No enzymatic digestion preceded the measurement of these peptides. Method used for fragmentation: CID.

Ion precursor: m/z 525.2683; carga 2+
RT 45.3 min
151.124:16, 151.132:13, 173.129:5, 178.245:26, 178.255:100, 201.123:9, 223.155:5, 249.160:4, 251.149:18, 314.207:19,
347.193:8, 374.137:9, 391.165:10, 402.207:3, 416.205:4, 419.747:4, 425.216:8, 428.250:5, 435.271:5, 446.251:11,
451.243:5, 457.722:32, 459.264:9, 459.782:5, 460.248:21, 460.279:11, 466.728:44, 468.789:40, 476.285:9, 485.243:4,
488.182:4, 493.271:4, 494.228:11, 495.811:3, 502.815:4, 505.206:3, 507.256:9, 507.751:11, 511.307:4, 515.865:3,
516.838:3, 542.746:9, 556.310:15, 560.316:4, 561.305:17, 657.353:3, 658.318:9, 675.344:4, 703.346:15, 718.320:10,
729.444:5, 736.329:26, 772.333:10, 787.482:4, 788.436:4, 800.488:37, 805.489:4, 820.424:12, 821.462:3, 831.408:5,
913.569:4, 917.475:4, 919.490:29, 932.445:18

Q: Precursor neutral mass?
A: It comes to 1048.522 Da, via (m/z − 1.00728) × 2.

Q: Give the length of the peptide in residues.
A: 9 residues long.

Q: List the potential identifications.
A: SLINQM[Oxidation]TQV (0.98)

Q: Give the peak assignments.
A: y6 (736.33), b3 (314.21), b8 (932.45), b5 (556.31), b6 (703.35), y4 (494.23), y6-H2O (718.32), b2 (201.12), y3 (347.19), a2 (173.13), b4 (428.25), y7-H2O (831.41), a6 (675.34), precursor-CH4SO 2+ (493.27)

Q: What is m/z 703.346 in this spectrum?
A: m/z 703.346 corresponds to b6, i.e. the first 6 residues (SLINQM), charge 1+.

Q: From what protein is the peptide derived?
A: Inositol polyphosphate-4-phosphatase type I A (INPP4A, Q96PE3), residues 107 to 115.

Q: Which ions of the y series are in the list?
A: y3, y4 and y6.